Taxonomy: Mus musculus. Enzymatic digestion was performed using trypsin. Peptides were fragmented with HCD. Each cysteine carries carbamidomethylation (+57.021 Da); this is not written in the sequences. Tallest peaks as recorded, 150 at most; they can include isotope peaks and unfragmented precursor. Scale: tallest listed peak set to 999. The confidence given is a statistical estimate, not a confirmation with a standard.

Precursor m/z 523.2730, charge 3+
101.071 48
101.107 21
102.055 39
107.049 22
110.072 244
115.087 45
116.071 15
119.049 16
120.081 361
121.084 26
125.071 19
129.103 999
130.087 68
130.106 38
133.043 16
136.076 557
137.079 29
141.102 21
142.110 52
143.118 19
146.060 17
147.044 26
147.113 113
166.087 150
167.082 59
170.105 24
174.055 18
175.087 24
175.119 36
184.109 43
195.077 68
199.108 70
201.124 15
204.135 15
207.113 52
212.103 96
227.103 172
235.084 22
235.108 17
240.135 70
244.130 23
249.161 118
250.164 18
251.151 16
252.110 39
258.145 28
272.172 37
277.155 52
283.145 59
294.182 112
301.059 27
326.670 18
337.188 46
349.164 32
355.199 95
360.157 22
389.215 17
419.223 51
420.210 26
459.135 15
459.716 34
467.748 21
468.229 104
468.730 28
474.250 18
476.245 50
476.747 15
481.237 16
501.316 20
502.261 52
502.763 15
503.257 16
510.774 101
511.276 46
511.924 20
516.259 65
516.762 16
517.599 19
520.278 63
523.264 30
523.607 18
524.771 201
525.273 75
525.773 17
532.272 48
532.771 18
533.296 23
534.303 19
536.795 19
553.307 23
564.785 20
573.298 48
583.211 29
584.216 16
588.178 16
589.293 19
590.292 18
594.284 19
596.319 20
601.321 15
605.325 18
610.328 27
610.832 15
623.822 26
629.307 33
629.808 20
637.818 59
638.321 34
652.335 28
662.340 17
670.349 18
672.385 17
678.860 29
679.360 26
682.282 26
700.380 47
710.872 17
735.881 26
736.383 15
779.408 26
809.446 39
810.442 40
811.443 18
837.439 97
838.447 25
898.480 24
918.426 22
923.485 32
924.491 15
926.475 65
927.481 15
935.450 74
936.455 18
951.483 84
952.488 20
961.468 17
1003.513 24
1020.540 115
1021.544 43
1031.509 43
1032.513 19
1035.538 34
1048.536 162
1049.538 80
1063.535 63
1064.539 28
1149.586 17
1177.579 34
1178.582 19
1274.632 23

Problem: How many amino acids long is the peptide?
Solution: 13 amino acid residues.

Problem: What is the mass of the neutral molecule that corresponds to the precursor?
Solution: With 1.00728 as the proton mass, (m/z − 1.00728) × 3 = 1566.797 Da.

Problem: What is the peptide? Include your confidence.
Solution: PNHFRPEGLPEKF
Reliability: 99%
Close rivals: none

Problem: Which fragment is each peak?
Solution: imm. F at 120.08, imm. H at 110.07, b9 at 1048.54, y1 at 166.09, a9 at 1020.54, y2 at 294.18, b8^2+ at 468.23, b2 at 212.10, int. PEK at 355.20, b9 iso1 at 1049.54, b8 at 935.45, b2-NH3 at 195.08, b9-NH3^2+ at 516.26, y4 at 520.28, b11^2+ at 637.82, y2-NH3 at 277.16, b10^2+ at 573.30, int. PEK-H2O at 337.19, b9-NH3 at 1031.51, a2 at 184.11, a9 iso1 at 1021.54, imm. E at 102.06, b8-NH3^2+ at 459.72, b11^2+ iso1 at 638.32, b11-NH3^2+ at 629.31, b3 at 349.16, y11^2+ at 678.86, b5 at 652.34, b8^2+ iso1 at 468.73, y10^2+ at 610.33, y11^2+ iso1 at 679.36, y12^2+ at 735.88, imm. F iso1 at 121.08, b3^2+ at 175.09, b11 at 1274.63, b8-NH3 at 918.43, imm. K at 101.11, b11-NH3^2+ iso1 at 629.81, b10-NH3^2+ at 564.79, precursor-NH3^3+ at 517.60, y9^2+ at 536.80, b9-NH3 iso1 at 1032.51, b5^2+ at 326.67, b8 iso1 at 936.46, y11-NH3^2+ at 670.35, y4-NH3 at 503.26, b9-NH3^2+ iso1 at 516.76, y10-H2O^2+ at 601.32, y10^2+ iso1 at 610.83, y12^2+ iso1 at 736.38

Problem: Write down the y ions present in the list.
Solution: y1, y2, y4, y9, y10, y11 and y12.

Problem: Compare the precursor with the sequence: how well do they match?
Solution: Error +1.8 ppm vs. calculated m/z 523.2720.

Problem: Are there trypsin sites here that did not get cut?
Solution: 1 missed: after K12.

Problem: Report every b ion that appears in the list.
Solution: b2, b3, b5, b8, b9, b10 and b11.